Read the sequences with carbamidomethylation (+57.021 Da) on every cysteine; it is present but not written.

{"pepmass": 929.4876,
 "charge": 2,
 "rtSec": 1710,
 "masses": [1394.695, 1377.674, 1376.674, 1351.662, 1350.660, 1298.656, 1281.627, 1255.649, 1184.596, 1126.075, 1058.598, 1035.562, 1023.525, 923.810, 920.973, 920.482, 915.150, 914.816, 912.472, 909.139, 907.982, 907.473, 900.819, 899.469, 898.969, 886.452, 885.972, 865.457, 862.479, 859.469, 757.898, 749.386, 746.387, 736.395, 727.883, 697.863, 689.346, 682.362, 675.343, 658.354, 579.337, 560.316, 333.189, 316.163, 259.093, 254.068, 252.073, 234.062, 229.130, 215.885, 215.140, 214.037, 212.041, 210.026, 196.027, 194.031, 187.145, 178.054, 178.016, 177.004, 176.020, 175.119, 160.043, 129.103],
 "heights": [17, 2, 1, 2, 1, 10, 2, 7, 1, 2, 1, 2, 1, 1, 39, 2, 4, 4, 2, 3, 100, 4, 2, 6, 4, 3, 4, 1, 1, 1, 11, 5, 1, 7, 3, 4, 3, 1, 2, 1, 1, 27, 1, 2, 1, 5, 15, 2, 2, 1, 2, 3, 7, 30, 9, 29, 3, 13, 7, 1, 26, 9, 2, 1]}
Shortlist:
#1 (carb)-TIEPCRKALADAGVSAR	70%
#2 TIEPCRK(carb)ALADAGVSAR	10%
Too few site-determining ions to place the modification firmly.
Protein match: Chaperone protein DnaK (dnaK, A0A0S4KWA8)
Protein positions: 311-327
Protein's organism: Candidatus Nitrospira
What each peak is for the leading candidate: 175.12 -> y1, 229.13 -> y2-NH3, 316.16 -> y3-NH3, 333.19 -> y3, 560.32 -> y6, 675.34 -> y7, 727.88 -> y14-NH3^2, 736.40 -> y14^2, 746.39 -> y8, 859.47 -> y9, 920.48 -> parent-H2O^2, 920.97 -> parent-NH3^2, 1058.60 -> y11, 1281.63 -> b11-NH3, 1298.66 -> b11

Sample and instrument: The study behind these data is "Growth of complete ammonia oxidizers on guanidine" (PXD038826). The material is from Candidatus Nitrospira inopinata. The peptides come from proteins digested with trypsin. Spectra from Q Exactive HF, fragmentation method HCD.